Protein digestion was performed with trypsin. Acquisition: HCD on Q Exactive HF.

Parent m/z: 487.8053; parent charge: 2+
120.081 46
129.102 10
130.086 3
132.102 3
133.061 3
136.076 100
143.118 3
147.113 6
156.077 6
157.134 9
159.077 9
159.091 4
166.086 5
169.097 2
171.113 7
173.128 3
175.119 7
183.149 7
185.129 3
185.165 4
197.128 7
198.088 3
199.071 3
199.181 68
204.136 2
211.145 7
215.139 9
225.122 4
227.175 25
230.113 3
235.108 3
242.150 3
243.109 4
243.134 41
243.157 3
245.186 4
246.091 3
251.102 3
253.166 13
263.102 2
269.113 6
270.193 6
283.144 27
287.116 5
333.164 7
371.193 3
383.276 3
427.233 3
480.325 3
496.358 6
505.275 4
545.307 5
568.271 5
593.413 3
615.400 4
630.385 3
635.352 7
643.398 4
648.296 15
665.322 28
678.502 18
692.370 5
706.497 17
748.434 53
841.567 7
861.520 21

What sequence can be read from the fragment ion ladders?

The neutral mass is 973.596 Da for the 2+ precursor at m/z 487.8053.

The y ladder begins at 19.018 (water plus a proton) and is read from the C-terminus:
y2 269.113: +250.095 = a gap that fits C + F, or S + Y (order open)
y(n) 635.352: +366.239 = an unresolved gap
y(n) 748.434: +113.082 = L/I
y(n) 861.520: +113.086 = L/I
Last y -> MH+ (whole peptide): 113.08 = L/I

b ions, from the N-terminus, starting at a proton (1.007):
b2 227.175: +226.168 = maybe L/I + L/I
b4 496.358: +269.183 = a gap that fits L/I + R (order open)
b5 593.413: +97.055 = P
b6 706.497: +113.084 = L/I
Remainder from the last b ion to MH+ minus water: 250.10 = a gap that fits C + F, or S + Y (order open)

Given the precursor mass, the b ion at 496.358 and the y ion at 635.352 break bonds that are 156.10 apart: R

Sequence with mass gaps: LLLRPL[gap 250.095]. L is written for L/I.

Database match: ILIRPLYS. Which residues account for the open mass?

- YS: calculated 250.095, observed 250.095
Its calculated mass is 973.596 Da, and the precursor gives 973.596.

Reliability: almost certain
Peak assignments: y2 269.113; y5 635.352; y6 748.434; y7 861.520; b2 227.175; b4 496.358; b5 593.413; b6 706.497; y2-H2O 251.102; a2 199.181; a6 678.502; int(PL-CO) 183.149; int(PL) 211.145; int(IR) 270.193; int(LIR) 383.276; int(LIRP) 480.325; immonium Y 136.076